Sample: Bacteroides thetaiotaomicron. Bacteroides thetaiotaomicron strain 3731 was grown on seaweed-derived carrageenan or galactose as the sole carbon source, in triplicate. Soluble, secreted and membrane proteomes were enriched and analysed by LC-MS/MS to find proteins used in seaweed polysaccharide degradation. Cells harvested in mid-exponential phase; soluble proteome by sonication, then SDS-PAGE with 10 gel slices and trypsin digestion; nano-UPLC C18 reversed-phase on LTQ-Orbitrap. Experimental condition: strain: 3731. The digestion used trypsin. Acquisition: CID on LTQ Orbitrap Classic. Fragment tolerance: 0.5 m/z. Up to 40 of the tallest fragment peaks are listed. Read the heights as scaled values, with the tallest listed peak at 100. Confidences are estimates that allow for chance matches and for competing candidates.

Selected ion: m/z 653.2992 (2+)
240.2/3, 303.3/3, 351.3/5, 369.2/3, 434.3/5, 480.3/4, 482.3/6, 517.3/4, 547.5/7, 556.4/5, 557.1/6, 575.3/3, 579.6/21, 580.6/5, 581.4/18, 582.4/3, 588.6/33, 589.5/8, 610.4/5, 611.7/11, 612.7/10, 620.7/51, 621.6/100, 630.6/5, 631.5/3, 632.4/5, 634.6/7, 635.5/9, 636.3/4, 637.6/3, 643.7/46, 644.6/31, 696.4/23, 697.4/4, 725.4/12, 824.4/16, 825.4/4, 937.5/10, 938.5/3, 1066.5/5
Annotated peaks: 696.4 y5, 581.4 y4, 824.4 y6, 725.4 b6, 937.5 y7, 482.3 b4, 351.3 b3-H2O, 1066.5 y8, 434.3 y3, 610.4 b5, 825.4 y6 M+1, 938.5 y7 M+1, 240.2 b2, 369.2 b3, 303.3 y2
Sequence: [Gln->pyro-Glu]-QKELQDM[Oxidation]MQR
Est. probability: 0.80
Next best: [Gln->pyro-Glu]-QKELQDMM[Oxidation]QR (prob. 0.20)
Source protein: Membrane protein (BatF92_02180, A0A0P0F000); Measured neutral mass: 1304.584 Da